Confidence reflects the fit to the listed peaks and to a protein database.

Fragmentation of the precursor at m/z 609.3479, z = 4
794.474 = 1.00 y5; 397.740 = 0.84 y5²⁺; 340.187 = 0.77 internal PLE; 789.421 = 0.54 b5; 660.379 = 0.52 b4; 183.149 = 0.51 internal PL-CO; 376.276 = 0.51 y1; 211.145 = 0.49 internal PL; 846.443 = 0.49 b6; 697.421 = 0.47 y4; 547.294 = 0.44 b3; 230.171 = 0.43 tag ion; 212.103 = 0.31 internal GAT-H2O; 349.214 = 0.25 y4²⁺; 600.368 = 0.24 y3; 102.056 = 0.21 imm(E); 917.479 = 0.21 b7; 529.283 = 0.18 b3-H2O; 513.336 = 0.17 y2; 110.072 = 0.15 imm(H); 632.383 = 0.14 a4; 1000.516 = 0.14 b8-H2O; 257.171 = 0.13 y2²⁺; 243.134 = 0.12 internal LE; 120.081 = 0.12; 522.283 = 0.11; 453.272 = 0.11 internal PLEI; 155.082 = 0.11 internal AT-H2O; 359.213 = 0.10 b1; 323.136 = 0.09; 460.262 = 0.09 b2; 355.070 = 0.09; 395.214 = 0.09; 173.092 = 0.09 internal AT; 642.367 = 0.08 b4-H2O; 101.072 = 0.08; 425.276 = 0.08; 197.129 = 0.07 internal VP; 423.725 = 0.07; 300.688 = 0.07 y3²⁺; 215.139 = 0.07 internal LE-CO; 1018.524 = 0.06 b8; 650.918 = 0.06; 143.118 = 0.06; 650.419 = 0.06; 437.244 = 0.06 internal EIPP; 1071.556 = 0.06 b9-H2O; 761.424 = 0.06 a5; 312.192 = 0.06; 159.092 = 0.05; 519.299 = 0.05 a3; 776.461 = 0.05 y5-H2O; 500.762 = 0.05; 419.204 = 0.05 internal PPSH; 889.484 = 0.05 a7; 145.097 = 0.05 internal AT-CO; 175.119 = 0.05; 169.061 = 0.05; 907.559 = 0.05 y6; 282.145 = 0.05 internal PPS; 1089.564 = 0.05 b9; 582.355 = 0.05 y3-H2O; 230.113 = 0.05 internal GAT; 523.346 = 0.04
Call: [TMT6plex]-ETSLEGATAVPLEIPPSHK[TMT6plex] (0.99)
Modifications: a TMT 6/10/11-plex tag on the N-terminus and a TMT 6/10/11-plex tag on K19; Formula: C103[13C]8H182N24[15N]2O34; Calculated monoisotopic mass: 2433.3521 Da; Mass error: +4.3 ppm; Intensity explained: 90%; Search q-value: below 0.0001; Protein's organism: Mus musculus; Observed mass: 2433.362 Da

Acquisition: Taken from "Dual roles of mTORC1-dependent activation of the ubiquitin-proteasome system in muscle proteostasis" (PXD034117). The biological source of the sample is Mus musculus. Experimental condition: material: skeletal muscle. The protein sample was treated with trypsin for digestion. Source instrument: Q Exactive HF.